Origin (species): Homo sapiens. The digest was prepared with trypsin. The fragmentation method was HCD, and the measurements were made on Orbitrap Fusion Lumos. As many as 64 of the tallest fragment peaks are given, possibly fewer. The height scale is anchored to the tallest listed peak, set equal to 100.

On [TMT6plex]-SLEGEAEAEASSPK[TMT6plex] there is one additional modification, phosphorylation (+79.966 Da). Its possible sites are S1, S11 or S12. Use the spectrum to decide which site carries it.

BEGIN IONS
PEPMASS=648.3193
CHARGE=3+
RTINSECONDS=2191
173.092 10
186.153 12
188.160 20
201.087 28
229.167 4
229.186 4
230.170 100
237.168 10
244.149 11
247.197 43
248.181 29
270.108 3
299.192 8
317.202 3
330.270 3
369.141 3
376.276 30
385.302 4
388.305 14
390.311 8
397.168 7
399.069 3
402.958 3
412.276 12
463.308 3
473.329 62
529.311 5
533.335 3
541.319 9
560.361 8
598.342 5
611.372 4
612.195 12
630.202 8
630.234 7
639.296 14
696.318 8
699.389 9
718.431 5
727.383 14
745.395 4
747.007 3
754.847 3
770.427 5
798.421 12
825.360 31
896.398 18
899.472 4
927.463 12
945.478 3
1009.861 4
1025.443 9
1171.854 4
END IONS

The modification is assigned to S1: [TMT6plex]-S[Phospho]LEGEAEAEASSPK[TMT6plex]. The fragment evidence, b3 at 639.296, b5 at 825.360 and b6 at 896.398, agrees with S1 but not with S11. S1, not S12, is consistent with b3 at 639.296, b5 at 825.360 and b6 at 896.398.

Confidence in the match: 99%
Peak identities: int EA-CO = 173.092, int EA = 201.087, whole tag = 230.170, y2++ = 237.168, y1 = 376.276, b1 = 397.168, b2-H3PO4 = 412.276, y2 = 473.329, b3-H3PO4 = 541.319, y3 = 560.361, b4-H3PO4 = 598.342, b3 = 639.296, b4 = 696.318, y5 = 718.431, b5-H3PO4 = 727.383, b6-H3PO4 = 798.421, b5 = 825.360, b6 = 896.398, b7-H3PO4 = 927.463, b7 = 1025.443